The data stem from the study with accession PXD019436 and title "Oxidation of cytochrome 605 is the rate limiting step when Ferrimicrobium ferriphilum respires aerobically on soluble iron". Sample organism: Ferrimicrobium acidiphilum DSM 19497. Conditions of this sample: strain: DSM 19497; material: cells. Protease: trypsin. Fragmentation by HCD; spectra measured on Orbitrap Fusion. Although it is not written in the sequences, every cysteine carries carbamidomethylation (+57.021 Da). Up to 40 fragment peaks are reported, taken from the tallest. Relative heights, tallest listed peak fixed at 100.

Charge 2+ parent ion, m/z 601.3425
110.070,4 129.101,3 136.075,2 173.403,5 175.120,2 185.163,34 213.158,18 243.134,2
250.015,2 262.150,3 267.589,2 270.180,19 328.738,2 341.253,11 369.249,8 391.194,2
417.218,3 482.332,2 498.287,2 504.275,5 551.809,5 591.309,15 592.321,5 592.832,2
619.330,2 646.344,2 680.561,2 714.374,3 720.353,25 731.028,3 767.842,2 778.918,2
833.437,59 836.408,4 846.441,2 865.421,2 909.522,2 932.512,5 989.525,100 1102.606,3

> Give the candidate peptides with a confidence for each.
  VIGVLESIQ(+0.98)SR (high)

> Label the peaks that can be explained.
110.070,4[none] 129.101,3[none] 136.075,2[none] 173.403,5[none] 175.120,2[y1] 185.163,34[a2] 213.158,18[b2] 243.134,2[internal LE]
250.015,2[none] 262.150,3[y2] 267.589,2[none] 270.180,19[b3] 328.738,2[none] 341.253,11[a4] 369.249,8[b4] 391.194,2[y3]
417.218,3[y7²⁺] 482.332,2[b5] 498.287,2[none] 504.275,5[y4] 551.809,5[y10²⁺] 591.309,15[y5] 592.321,5[none] 592.832,2[prec-NH3²⁺]
619.330,2[none] 646.344,2[none] 680.561,2[none] 714.374,3[none] 720.353,25[y6] 731.028,3[none] 767.842,2[none] 778.918,2[none]
833.437,59[y7] 836.408,4[none] 846.441,2[none] 865.421,2[none] 909.522,2[none] 932.512,5[y8] 989.525,100[y9] 1102.606,3[y10]

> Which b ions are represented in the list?
b2, b3, b4 and b5.

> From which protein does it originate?
Catalase-peroxidase (katG, A0A0D8FQQ1), residues 509 to 519.

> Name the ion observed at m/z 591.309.
Ion y5 is the peak at m/z 591.309: the last 5 residues (SIQSR), charge 1+.